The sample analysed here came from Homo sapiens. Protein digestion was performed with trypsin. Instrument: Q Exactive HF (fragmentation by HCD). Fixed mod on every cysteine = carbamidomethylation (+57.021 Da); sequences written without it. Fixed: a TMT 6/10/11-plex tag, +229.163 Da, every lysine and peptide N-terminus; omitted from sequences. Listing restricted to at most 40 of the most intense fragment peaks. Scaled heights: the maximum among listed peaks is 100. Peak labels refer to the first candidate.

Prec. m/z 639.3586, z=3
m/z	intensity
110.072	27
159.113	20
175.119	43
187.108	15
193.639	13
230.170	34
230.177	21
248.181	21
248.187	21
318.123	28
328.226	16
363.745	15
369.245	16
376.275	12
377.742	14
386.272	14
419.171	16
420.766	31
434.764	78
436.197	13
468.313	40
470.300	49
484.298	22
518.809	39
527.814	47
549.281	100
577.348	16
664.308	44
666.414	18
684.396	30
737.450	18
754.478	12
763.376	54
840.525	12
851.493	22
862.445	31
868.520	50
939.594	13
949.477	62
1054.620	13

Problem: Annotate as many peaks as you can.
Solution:
175.119: y1
436.197: y3
549.281: y4
664.308: y5
763.376: y6
862.445: y7
949.477: y8
386.272: b1
193.639: b1^2
754.478: b5
377.742: b5^2
868.520: b6
434.764: b6^2
484.298: b7^2
1054.620: b8
527.814: b8^2
577.348: b9^2
684.396: b11^2
318.123: y2-NH3
419.171: y3-NH3
468.313: b2-NH3
666.414: b4-NH3
737.450: b5-NH3
851.493: b6-NH3
518.809: b8-H2O^2
840.525: a6
159.113: int VS-CO
187.108: int VS
230.170: intact tag

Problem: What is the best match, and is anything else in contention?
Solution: RVPTANVSVVDLTCR [0.99]

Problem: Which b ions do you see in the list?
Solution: b1, b5, b6, b7, b8, b9 and b11.

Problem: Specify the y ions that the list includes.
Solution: y1, y3, y4, y5, y6, y7 and y8.